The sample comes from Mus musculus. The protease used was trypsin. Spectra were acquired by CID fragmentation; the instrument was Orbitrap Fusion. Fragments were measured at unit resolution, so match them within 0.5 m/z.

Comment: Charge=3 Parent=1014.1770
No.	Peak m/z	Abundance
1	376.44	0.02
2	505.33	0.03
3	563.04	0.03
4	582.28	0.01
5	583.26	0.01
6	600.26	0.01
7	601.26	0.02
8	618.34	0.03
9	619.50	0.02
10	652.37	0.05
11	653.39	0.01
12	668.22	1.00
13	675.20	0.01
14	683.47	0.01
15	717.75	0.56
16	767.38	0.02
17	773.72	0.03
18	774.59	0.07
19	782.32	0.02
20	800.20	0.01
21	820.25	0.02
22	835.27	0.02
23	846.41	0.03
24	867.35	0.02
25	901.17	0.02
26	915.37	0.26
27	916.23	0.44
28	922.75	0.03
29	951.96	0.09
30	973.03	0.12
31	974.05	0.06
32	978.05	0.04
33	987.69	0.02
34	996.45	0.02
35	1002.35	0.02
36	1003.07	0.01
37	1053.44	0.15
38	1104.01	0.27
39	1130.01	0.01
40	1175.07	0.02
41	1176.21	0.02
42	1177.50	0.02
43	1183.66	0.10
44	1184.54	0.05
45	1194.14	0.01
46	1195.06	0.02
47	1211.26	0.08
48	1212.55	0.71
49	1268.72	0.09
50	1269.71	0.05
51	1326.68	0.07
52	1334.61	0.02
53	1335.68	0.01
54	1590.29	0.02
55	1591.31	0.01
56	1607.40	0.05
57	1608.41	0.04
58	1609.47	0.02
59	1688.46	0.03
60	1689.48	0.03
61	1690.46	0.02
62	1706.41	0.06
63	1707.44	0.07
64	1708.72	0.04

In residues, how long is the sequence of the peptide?
22 residues in total.

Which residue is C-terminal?
K, lysine.

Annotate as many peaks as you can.
668.22: y7++
1212.55: y16++
717.75: y8++
1104.01: y14++
915.37: y11++
1053.44: y13++
973.03: y12++
1183.66: y15++
1268.72: y17++ or b20++
951.96: y20+++
1211.26: b11+
1707.44: b15+ iso1
1706.41: b15+
1607.40: b14+
652.37: y3+
1608.41: b14+ iso1
773.72: y9++
1688.46: b15-H2O+
505.33: y2+
618.34: b6+
767.38: y4+
1334.61: y7+
1195.06: b19++
653.39: y3+ iso1
1335.68: y7+ iso1

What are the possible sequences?
STSNDLGC[Carbamidomethyl]TC[Carbamidomethyl]DPWIVPIK[TMT6plex]DFEK[TMT6plex] (confidence 99%)

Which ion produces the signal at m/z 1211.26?
The ion b11+ gives the peak at m/z 1211.26; it corresponds to the first 11 residues (STSNDLGCTCD), charge 1+.

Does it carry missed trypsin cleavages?
Cleavage did not occur after K18; the total is 1.

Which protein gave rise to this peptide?
Ectonucleotide pyrophosphatase/phosphodiesterase family member 1 (Enpp1, P06802), residues 600 to 621.